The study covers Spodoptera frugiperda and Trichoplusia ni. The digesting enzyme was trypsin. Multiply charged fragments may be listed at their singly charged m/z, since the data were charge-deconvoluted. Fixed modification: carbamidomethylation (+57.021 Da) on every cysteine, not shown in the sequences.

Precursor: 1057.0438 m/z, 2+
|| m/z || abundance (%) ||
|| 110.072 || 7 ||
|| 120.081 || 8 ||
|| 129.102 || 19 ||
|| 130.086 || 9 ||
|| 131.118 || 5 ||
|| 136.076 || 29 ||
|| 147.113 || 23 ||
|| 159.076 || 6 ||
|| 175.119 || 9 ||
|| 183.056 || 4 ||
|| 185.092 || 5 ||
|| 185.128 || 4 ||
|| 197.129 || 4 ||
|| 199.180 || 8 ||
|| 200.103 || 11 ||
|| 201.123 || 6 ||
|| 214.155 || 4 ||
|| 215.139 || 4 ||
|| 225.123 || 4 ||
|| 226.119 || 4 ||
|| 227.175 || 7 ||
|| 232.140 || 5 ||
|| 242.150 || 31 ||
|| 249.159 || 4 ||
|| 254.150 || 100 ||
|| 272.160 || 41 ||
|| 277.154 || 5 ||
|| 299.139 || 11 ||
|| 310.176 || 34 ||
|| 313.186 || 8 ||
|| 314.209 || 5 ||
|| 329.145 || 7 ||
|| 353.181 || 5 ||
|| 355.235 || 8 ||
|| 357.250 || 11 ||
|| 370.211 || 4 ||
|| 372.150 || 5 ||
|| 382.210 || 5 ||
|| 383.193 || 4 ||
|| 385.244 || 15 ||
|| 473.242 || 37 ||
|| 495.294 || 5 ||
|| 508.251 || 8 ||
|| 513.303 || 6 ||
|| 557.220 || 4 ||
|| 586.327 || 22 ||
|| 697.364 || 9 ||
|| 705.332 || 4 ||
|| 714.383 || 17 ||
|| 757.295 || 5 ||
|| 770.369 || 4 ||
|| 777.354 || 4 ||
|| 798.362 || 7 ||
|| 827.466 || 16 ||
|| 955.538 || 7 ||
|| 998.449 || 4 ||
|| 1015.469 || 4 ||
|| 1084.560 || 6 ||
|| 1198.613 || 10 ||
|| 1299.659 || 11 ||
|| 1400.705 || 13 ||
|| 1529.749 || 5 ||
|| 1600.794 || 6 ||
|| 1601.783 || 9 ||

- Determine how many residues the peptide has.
  Length: 18 residues.

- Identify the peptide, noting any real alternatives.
  1. ASLLQAETTNEQLQIYYK | 0.99

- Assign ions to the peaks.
  b3-H2O+: 254.15
b3+: 272.16
y3+: 473.24
y2+: 310.18
int. LQ: 242.15
Imm-Y: 136.08
y1+: 147.11
y4+: 586.33
y1-H2O+: 129.10
y5+: 714.38
y6+: 827.47
b4+: 385.24
y11+: 1400.71
y10+: 1299.66
a4+: 357.25
int. QA: 200.10
y9+: 1198.61
y1-NH3+: 130.09
y13+ iso1: 1601.78
int. LLQ: 355.24
int. LQA: 313.19
int. LL-CO: 199.18
int. QAE: 329.15
int. LL: 227.18
int. SL: 201.12
y13+: 1600.79
b2+: 159.08
y8+: 1084.56
b5+: 513.30
int. NEQ: 372.15
int. IY: 277.15
b5-H2O+: 495.29
int. SLL: 314.21
y12+: 1529.75
int. LQ-CO: 214.16
int. QLQ: 370.21
int. IY-CO: 249.16

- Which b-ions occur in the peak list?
  b2, b3, b4 and b5.